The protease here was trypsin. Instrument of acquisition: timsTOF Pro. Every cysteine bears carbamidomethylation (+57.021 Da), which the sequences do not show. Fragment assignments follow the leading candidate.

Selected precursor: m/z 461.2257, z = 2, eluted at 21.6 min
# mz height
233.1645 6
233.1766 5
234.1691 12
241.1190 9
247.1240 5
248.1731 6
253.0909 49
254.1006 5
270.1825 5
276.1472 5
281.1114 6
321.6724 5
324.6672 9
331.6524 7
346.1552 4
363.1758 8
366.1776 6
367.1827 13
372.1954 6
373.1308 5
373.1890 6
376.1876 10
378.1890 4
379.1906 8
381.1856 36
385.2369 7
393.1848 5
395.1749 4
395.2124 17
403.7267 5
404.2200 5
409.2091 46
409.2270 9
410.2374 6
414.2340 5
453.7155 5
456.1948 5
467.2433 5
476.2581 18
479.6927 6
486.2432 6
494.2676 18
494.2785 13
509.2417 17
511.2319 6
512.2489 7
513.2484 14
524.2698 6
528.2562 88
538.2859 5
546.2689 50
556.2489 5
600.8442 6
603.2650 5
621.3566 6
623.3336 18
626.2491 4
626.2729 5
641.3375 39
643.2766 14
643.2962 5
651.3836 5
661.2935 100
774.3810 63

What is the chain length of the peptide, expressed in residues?
Length: 7 residues.

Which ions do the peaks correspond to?
y2+ 281.1114
y3+ 409.2091
y4+ 546.2689
y5+ 661.2935
y6+ 774.3810
b3+ 376.1876
b4+ 513.2484
b5+ 641.3375
y4-H2O+ 528.2562
y5-H2O+ 643.2766
b5-H2O+ 623.3336
a2+ 233.1645
internal IDH 366.1776

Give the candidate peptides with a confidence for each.
FIDHKFD [0.98]

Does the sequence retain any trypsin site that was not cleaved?
Yes: after K5 (1 in all).